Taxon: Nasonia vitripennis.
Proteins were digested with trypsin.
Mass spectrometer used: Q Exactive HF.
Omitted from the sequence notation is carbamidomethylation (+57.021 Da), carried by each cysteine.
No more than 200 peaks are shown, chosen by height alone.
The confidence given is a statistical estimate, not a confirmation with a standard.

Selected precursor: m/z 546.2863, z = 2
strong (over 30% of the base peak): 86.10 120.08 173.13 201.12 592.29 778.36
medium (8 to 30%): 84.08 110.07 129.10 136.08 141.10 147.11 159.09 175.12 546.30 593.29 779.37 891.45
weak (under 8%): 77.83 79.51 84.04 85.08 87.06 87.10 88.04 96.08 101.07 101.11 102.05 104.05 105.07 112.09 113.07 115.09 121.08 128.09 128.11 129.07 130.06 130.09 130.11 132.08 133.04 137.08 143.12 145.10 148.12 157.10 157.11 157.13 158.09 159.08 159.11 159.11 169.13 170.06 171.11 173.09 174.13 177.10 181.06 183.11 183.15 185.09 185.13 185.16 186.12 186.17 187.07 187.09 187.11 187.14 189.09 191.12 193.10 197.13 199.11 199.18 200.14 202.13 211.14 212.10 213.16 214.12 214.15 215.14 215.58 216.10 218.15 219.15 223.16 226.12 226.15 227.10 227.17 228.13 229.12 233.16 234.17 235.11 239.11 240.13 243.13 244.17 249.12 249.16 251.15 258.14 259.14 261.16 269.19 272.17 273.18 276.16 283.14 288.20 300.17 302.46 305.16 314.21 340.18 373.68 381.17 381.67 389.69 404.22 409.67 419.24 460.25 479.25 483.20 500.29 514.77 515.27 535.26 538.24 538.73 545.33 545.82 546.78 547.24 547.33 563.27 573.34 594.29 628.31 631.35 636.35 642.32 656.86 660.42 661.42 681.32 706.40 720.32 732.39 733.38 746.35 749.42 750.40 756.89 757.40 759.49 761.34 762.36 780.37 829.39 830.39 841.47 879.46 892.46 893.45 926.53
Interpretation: SIIWGMQTR (prob. 99%)
Theoretical neutral mass: 1090.5593 Da
Explained intensity: 56%
Cleavages seen: 7 of 8
Fragment annotation: 175.12 is y1 +R, 276.16 is y2 +T, 404.22 is y3 +Q, 535.26 is y4 +M, 592.29 is y5 +G, 778.36 is y6 +W, 389.69 is y6^2+, 891.45 is y7 +I, 201.12 is b2 +SI, 314.21 is b3 +I, 500.29 is b4 +W, 157.11 is y1-H2O, 158.09 is y1-NH3, 259.14 is y2-NH3, 761.34 is y6-NH3, 381.17 is y6-NH3^2+, 183.11 is b2-H2O, 173.13 is a2, 199.18 is int II-CO, 227.17 is int II, 272.17 is int IW-CO, 300.17 is int IW, 84.04 is imm(Q-NH3), 86.10 is imm(L/I), 101.07 is imm(Q), 104.05 is imm(M), 112.09 is imm(R-NH3), 159.09 is imm(W), 87.10 is imm(L/I) iso1, 174.13 is a2 iso1, 202.13 is b2 iso1, 273.18 is int IW-CO iso1, 381.67 is y6-NH3^2+ iso1, 593.29 is y5 iso1, 594.29 is y5 iso2, 779.37 is y6 iso1, 780.37 is y6 iso2, 892.46 is y7 iso1, 893.45 is y7 iso2